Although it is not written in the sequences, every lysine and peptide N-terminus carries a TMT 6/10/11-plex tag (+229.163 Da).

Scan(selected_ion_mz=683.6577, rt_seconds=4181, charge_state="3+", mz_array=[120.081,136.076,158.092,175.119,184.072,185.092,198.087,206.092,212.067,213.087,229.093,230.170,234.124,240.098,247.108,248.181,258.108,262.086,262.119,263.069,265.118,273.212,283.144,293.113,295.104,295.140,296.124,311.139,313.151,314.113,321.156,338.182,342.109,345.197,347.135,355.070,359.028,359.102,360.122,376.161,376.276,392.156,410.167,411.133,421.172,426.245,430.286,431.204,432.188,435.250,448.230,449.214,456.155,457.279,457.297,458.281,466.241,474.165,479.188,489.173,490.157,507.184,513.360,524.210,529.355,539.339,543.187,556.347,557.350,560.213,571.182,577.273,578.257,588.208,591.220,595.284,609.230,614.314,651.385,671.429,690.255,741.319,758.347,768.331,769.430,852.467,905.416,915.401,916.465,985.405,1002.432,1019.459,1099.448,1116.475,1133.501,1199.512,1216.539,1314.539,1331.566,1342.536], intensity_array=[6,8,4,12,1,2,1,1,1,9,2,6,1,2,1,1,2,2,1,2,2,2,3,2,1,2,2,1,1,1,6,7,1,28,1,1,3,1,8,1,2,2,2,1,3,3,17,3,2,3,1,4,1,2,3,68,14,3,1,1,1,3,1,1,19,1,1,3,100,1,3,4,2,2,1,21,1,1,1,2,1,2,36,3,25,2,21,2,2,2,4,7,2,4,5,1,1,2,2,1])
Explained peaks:
| m/z | ion |
|---|---|
| 557.350 | b3 |
| 458.281 | b2 |
| 758.347 | y5 |
| 345.197 | b1 |
| 769.430 | b5 |
| 905.416 | y6 |
| 595.284 | y4 |
| 529.355 | a3 |
| 430.286 | a2 |
| 466.241 | y3 |
| 175.119 | y1 |
| 213.087 | internal PD |
| 360.122 | internal PDM(ox) |
| 136.076 | Y immonium |
| 338.182 | y2 |
| 1019.459 | y7 |
| 230.170 | cleaved tag |
| 321.156 | y2-NH3 |
| 120.081 | F immonium |
| 1133.501 | y8 |
| 577.273 | y4-H2O |
| 158.092 | y1-NH3 |
| 449.214 | y3-NH3 |
| 1002.432 | y7-NH3 |
| 1116.475 | y8-NH3 |
| 474.165 | internal PDM(ox)N |
| 421.172 | internal YEQ |
| 283.144 | internal FY-CO |
| 741.319 | y5-NH3 |
| 293.113 | internal YE |
| 185.092 | internal PD-CO |
| 916.465 | b6 |
| 588.208 | internal PDM(ox)NN |
| 263.069 | internal DM(ox) |
| 240.098 | internal EQ-H2O |
| 258.108 | internal EQ |
| 262.086 | internal M(ox)N |
| 265.118 | internal YE-CO |
| 578.257 | y4-NH3 |
| 229.093 | internal NN |
| 852.467 | b6-CH4SO |
| 1331.566 | y10-CH4SO |
| 234.124 | internal NF-CO |
| 1216.539 | y9-CH4SO |
| 311.139 | internal FY |
| 448.230 | y3-H2O |
| 376.161 | internal NNF |
| 262.119 | internal NF |
| 539.339 | b3-H2O |
Proposed sequence: DLVPDM(ox)NNFYEQYR (confidence 99%)
Chemical formula: C88[13C]4H134N21[15N]O29S
Error: +0.0 ppm
Bond coverage: 12 of 13
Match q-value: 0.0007
Protein's organism: Drosophila melanogaster
Precursor neutral mass: 2047.951 Da
Order taken from the database: P4-D5

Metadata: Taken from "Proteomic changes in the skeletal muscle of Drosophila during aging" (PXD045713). The biological material was derived from Drosophila melanogaster. Sample conditions: run type: fraction series; strain: w1118; material: thorax (skeletal muscle), male; mixed conditions: age 1 week and 8 weeks; fraction: 9. Digestion of the proteins employed trypsin. Mass spectrometer Orbitrap Fusion, fragmentation HCD.